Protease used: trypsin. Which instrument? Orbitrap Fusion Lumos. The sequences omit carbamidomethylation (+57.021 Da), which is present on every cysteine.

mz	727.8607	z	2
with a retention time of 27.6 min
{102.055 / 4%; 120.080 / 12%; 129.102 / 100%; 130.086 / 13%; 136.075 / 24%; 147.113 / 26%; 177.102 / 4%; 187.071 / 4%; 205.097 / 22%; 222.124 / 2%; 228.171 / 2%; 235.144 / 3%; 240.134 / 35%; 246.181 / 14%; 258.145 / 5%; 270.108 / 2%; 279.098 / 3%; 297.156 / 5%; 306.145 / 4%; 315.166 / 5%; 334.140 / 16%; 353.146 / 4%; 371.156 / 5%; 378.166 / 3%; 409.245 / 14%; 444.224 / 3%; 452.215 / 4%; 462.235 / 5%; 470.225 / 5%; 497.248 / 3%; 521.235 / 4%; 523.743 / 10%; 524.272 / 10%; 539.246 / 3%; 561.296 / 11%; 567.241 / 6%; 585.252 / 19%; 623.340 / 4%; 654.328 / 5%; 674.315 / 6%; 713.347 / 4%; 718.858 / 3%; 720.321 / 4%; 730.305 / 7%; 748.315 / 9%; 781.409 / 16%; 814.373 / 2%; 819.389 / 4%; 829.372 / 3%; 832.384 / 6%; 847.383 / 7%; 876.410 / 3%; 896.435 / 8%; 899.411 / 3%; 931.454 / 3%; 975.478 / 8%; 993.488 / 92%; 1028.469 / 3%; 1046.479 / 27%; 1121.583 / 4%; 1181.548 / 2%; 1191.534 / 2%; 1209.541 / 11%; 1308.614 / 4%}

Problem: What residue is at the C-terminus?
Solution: Lysine [K].

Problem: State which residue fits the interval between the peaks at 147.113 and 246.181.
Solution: Subtraction gives 99.068, which matches the residue mass of valine (V) (99.068).

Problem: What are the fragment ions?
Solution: 147.113 = y1 +K; 246.181 = y2 +V; 409.245 = y3 +Y; 524.272 = y4 +D; 623.340 = y5 +V; 781.409 = y7 +GT; 896.435 = y8 +D; 993.488 = y9 +P; 497.248 = y9^2; 1121.583 = y10 +K; 561.296 = y10^2; 654.328 = y12^2 +GE; 205.097 = b2 +FG; 334.140 = b3 +E; 462.235 = b4 +K; 674.315 = b6 +PD; 832.384 = b8 +GT; 931.454 = b9 +V; 1046.479 = b10 +D; 523.743 = b10^2; 1209.541 = b11 +Y; 1308.614 = b12 +V; 129.102 = y1-18; 130.086 = y1-17; 228.171 = y2-18; 975.478 = y9-18; 444.224 = b4-18; 814.373 = b8-18; 1028.469 = b10-18; 1191.534 = b11-18; 177.102 = a2; 306.145 = a3; 1181.548 = a11; 718.858 = precursor-18^2; 187.071 = int(GE); 240.134 = int(EK-18); 258.145 = int(EK); 270.108 = int(PDG); 279.098 = int(DY); 297.156 = int(GEK-18); 315.166 = int(GEK); 371.156 = int(PDGT); 378.166 = int(VDY); 470.225 = int(EKPD); 585.252 = int(PDGTVD); 102.055 = imm E; 120.080 = imm F; 136.075 = imm Y

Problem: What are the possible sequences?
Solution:
- FGEKPDGTVDYVK, confident, 99%